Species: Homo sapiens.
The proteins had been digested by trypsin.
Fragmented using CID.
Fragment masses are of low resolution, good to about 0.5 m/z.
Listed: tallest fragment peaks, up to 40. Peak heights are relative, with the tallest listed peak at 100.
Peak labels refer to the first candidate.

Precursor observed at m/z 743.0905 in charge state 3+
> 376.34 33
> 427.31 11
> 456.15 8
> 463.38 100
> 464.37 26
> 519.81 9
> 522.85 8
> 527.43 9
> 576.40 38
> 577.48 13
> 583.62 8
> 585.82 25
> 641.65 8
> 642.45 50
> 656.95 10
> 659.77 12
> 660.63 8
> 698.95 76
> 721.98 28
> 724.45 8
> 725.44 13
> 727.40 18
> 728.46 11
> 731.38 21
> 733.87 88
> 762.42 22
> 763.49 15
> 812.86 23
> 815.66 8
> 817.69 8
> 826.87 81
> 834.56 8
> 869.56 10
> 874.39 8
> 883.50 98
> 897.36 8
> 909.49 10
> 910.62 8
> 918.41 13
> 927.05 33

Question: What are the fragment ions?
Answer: y1 (376.34), b2 (456.15), y2 (463.38), y2 isotope (464.37), b8-H2O^2 (522.85), b3 (527.43), y3 (576.40), y3 isotope (577.48), y7^2 (583.62), y8^2 (656.95), b10^2 (659.77), b11-H2O^2 (724.45), b5 (727.40), b5 isotope (728.46), b11^2 (733.87), y4 (762.42), b12-H2O^2 (817.69), b12^2 (826.87), y5 (909.49)

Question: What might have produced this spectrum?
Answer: [+229.1629]-ILASLSTFQQM[+15.9949]WISK[+229.1629] (prob. 98%)

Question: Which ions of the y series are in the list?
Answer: y1, y2, y3, y4, y5, y7 and y8.

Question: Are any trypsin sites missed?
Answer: No site was missed.

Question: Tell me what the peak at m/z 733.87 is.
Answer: The peak at m/z 733.87 belongs to b11^2, i.e. the first 11 residues (ILASLSTFQQM), charge 2+.